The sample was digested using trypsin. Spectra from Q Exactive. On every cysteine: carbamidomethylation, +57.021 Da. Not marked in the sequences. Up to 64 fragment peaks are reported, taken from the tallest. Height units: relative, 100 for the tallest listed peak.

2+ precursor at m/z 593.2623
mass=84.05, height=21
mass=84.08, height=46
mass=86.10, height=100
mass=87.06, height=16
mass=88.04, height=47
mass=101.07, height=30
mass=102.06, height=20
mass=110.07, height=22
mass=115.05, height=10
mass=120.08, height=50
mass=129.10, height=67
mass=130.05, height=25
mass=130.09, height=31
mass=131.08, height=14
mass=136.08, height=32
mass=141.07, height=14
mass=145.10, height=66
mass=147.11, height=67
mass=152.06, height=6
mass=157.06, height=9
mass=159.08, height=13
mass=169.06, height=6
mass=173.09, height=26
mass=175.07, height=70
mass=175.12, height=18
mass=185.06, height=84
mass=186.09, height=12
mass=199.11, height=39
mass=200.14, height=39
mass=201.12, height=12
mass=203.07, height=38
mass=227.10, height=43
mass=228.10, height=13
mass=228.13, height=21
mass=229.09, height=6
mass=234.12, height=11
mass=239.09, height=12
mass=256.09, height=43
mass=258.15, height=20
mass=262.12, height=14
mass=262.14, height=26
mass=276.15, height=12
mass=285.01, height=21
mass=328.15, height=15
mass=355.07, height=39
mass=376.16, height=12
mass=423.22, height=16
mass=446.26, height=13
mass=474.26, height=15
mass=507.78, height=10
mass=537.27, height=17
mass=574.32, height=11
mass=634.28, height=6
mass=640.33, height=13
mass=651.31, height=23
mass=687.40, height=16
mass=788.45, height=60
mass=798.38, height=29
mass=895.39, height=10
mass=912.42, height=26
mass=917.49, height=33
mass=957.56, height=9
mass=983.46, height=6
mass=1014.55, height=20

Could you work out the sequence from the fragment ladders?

Precursor neutral mass is 1184.510 Da (m/z 593.2623, charge state 2+).

y series, C-terminal end first, starting from the mass of water plus a proton (19.018):
y1 147.11: +128.09 = K
y2 276.15: +129.04 = E
y3 423.22: +147.07 = F
y4 537.27: +114.05 = N
y5 651.31: +114.04 = N
y6 798.38: +147.07 = F
y7 912.42: +114.04 = N
y8 983.46: +71.04 = A
Step from the last y ion to MH+: 202.06 = a mass that would fit D + S

Putting the steps together: [gap 202.06]ANFNNFEK. This is not a full sequence.

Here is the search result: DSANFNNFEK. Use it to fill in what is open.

202.06 = DS (calculated 202.059)
The whole peptide comes to 1184.510 Da, against 1184.510 measured.

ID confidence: very strong
Peaks accounted for: [(84.05, "Imm-E-18"), (84.08, "Imm-K-17"), (87.06, "Imm-N"), (88.04, "a1"), (102.06, "Imm-E"), (120.08, "Imm-F"), (129.10, "y1-18"), (130.09, "y1-17"), (147.11, "y1"), (175.07, "a2"), (185.06, "b2-18"), (203.07, "b2"), (256.09, "b3-18"), (258.15, "y2-18"), (276.15, "y2"), (376.16, "internal NFN"), (423.22, "y3"), (537.27, "y4"), (634.28, "y5-17"), (651.31, "y5"), (798.38, "y6"), (895.39, "y7-17"), (912.42, "y7"), (983.46, "y8")]